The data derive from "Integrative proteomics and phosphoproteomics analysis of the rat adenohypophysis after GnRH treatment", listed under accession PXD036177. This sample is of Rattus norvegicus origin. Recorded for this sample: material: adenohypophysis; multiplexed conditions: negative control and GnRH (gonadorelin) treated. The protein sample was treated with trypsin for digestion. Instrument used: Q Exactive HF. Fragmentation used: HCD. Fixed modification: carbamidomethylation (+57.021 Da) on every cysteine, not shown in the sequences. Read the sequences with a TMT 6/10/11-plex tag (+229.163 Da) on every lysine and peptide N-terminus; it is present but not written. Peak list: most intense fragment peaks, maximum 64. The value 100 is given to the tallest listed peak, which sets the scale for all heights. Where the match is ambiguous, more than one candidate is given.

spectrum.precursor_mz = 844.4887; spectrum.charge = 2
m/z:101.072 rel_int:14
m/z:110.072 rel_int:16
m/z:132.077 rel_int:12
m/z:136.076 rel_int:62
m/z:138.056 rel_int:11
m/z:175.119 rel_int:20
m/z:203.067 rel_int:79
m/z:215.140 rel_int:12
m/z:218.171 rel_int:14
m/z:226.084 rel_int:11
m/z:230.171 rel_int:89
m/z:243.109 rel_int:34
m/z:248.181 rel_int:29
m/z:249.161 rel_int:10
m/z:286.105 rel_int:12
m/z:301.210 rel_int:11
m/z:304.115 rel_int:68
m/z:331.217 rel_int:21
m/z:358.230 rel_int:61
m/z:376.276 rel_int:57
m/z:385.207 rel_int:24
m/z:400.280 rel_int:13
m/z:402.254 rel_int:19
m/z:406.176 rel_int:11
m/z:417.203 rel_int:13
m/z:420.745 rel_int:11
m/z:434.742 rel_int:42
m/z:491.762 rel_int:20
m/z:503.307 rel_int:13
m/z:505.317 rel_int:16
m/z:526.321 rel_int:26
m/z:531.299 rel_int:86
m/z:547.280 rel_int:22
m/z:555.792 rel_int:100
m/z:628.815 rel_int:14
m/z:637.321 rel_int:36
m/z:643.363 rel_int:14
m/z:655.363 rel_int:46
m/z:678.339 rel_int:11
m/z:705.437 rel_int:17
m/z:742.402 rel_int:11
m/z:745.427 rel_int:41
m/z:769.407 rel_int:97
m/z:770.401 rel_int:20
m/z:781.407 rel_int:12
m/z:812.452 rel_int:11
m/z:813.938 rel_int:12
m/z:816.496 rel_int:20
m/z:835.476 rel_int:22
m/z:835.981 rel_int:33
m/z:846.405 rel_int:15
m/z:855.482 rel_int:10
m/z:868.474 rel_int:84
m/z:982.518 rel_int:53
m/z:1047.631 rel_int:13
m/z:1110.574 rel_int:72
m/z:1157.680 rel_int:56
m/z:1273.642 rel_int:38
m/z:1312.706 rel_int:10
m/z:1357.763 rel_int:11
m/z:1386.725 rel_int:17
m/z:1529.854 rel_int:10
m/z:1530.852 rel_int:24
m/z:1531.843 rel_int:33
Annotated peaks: 376.28 -> y1 +K; 505.32 -> y2 +E; 705.44 -> y4 +SL; 1157.68 -> y8; 1357.76 -> y10 +AE; 331.22 -> b1 +T; 402.25 -> b2 +A; 531.30 -> b3 +E; 742.40 -> b5 +PN; 855.48 -> b6 +L; 1312.71 -> b10; 503.31 -> a3; 835.48 -> prec-H2O²⁺; 835.98 -> prec-NH3²⁺; 101.07 -> immonium Q; 230.17 -> intact tag
Best candidate: TAEPNLQSLEK [very high, 99%]
Cleavages seen: 8 of 10 | Protein match: Protein tweety homolog (Ttyh3, A0A0G2K0W3) | Position in protein: 146-156 | Organism: Rattus norvegicus | Observed mass: 1686.963 Da